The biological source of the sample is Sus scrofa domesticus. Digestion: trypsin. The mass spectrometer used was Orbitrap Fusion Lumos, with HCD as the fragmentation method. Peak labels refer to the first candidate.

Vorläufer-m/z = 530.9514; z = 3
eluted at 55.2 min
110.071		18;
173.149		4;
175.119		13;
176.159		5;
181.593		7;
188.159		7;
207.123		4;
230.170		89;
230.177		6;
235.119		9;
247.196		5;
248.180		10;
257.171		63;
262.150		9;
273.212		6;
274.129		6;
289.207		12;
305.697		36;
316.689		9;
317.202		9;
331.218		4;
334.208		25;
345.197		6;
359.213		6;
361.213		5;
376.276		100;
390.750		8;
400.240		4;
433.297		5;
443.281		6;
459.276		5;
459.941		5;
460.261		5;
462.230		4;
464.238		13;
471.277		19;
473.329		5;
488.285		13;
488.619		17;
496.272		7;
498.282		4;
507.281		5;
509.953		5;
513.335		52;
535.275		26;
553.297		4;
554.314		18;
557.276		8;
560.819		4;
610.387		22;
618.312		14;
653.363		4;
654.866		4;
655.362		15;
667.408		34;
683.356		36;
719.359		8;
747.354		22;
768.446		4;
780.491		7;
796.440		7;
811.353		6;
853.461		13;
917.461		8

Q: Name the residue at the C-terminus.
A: That is lysine (K).

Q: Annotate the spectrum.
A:
110.071	Imm-H
207.123	int PH-CO
230.170	tag ion
235.119	int PH
257.171	y2++
289.207	a1
305.697	y3++
317.202	b1
334.208	y4++
376.276	y1
390.750	y5++
400.240	b2-CH4SO
464.238	b2
471.277	b3-CH4SO
507.281	a3
513.335	y2
535.275	b3
610.387	y3
618.312	b4-CH4SO
667.408	y4
747.354	b5-CH4SO
780.491	y5
811.353	b5
917.461	b7-CH4SO

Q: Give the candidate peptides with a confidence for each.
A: (tmt)-SM(ox)AM(ox)ELGPHK(tmt), very high

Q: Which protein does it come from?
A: Carbonyl reductase [NADPH] 2 (CBR2, Q29529), residues 162 to 171 (other genes whose proteins hold it: 1).

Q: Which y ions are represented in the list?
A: y1, y2, y3, y4 and y5.

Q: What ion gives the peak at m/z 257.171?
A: Peak m/z 257.171 -> y2++: the last 2 residues (HK), charge 2+.